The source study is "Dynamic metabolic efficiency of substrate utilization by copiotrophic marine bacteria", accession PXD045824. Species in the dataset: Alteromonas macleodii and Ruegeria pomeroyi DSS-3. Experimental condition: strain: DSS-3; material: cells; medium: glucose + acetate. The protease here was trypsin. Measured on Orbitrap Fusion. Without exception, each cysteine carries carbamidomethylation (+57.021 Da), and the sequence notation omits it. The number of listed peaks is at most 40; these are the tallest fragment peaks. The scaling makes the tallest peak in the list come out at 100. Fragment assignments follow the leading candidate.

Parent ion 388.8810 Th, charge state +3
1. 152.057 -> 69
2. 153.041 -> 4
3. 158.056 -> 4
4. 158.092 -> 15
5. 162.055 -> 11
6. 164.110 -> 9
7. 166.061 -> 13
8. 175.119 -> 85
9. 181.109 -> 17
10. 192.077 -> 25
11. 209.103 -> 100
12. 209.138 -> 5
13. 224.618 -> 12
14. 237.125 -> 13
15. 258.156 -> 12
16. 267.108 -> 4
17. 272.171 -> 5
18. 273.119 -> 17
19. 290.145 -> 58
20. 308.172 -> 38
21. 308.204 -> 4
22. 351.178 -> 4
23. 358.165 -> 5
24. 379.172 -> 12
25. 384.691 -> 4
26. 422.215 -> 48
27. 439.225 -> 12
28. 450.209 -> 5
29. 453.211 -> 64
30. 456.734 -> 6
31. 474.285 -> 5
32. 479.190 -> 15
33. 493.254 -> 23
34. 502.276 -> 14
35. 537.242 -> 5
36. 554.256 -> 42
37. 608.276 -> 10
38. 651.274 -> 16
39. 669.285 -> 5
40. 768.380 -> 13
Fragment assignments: no assignments
Proposed sequence: none found
Observed mass: 1163.621 Da
Several fragments fit a peptide of similar m/z: AHVNADTYDR [z=3] - y1 175.119, b2 209.103, y2 290.145, b3 308.172, b4 422.215, y3 453.211, b5 493.254, y4 554.256, b6 608.276, y5 669.285